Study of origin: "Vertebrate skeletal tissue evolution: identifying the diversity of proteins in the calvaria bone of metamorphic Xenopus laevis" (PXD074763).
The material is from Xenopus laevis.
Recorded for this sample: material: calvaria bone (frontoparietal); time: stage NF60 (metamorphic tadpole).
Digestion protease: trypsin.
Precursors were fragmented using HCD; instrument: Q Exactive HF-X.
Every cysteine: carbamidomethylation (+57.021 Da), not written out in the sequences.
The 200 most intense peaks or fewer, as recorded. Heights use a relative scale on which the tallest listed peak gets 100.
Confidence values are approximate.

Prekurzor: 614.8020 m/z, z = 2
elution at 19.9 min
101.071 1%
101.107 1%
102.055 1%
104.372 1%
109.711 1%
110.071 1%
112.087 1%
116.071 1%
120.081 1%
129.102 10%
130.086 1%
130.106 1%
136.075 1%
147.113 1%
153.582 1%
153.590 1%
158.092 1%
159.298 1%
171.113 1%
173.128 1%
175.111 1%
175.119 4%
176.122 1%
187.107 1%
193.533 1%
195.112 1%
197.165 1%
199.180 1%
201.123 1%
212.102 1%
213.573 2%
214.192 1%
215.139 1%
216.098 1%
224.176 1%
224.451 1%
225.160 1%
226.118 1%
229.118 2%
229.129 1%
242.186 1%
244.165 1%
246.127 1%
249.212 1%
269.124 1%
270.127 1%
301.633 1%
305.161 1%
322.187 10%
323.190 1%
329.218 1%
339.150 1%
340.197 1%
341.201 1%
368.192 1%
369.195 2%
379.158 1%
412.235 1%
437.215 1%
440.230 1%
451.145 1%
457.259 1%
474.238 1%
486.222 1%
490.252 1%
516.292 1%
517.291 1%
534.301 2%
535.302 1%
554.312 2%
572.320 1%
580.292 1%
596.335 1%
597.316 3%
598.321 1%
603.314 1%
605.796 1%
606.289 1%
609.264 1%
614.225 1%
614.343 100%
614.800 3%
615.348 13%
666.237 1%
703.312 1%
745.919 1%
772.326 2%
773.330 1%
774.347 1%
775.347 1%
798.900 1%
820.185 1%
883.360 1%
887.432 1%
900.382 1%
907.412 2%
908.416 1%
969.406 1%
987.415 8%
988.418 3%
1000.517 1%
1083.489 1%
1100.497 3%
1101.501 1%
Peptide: KLSQYGDDFR
Confidence in the match: confident
Modified residues: none
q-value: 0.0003
Observed mass: 1227.589 Da
Order not fixed by the main ion series: G6-D7
Assigned peaks: 101.071 = imm. Q | 101.107 = a1 | 112.087 = imm. R-NH3 | 120.081 = imm. F | 136.075 = imm. Y | 158.092 = y1-NH3 | 173.128 = internal LS-CO | 175.119 = y1 | 176.122 = y1 M+1 | 201.123 = internal LS | 214.192 = a2 | 216.098 = internal SQ | 224.176 = b2-H2O | 225.160 = b2-NH3 | 242.186 = b2 | 305.161 = y2-NH3 | 322.187 = y2 | 323.190 = y2 M+1 | 329.218 = b3 | 379.158 = internal SQY | 437.215 = y3 | 451.145 = internal YGDD | 603.314 = b5-NH3 | 605.796 = precursor-H2O++ | 606.289 = precursor-NH3++ | 609.264 = y5 | 614.800 = precursor++ | 772.326 = y6 | 773.330 = y6 M+1 | 883.360 = y7-NH3 | 900.382 = y7 | 907.412 = b8 | 908.416 = b8 M+1 | 969.406 = y8-H2O | 987.415 = y8 | 988.418 = y8 M+1 | 1100.497 = y9 | 1101.501 = y9 M+1